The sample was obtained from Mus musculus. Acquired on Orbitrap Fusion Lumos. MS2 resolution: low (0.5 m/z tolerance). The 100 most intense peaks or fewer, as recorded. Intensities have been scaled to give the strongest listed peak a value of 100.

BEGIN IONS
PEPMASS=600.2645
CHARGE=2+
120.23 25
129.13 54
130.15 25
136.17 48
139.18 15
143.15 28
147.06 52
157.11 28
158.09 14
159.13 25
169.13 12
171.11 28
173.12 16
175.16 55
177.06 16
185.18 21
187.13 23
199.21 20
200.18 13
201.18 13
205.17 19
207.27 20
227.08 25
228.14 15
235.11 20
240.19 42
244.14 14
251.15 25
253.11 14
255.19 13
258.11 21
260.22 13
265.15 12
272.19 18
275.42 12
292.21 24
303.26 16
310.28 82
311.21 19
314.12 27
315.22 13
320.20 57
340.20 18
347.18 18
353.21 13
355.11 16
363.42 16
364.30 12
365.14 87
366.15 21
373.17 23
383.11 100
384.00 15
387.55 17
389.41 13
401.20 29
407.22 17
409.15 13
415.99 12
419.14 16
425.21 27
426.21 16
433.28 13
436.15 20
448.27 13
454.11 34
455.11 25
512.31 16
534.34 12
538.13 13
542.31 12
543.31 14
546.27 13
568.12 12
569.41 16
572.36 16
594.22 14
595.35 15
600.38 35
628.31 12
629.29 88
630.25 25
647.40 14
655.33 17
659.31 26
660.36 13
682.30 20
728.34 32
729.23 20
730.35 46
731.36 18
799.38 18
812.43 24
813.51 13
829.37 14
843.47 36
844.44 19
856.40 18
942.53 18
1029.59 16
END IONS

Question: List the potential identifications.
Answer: [Ammonia-loss]-QDSSAVGFDYK - almost certain, 99%

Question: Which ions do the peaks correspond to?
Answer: 120.23 = imm. F, 129.13 = y(1)-H2O, 136.17 = imm. Y, 147.06 = y(1), 227.08 = b(2), 292.21 = y(2)-H2O, 310.28 = y(2), 314.12 = b(3), 365.14 = y(6)^2+, 373.17 = a(4), 383.11 = b(4)-H2O, 384.00 = b(4)-H2O M+1, 401.20 = b(4), 407.22 = y(3)-H2O, 425.21 = y(3), 572.36 = y(4), 628.31 = b(7), 629.29 = y(5), 630.25 = y(5) M+1, 728.34 = y(6), 799.38 = y(7)

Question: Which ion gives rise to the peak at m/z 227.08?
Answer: You are looking at b(2) at m/z 227.08, which corresponds to the first 2 residues (QD), charge 1+.

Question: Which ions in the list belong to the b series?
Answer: b2, b3, b4 and b7.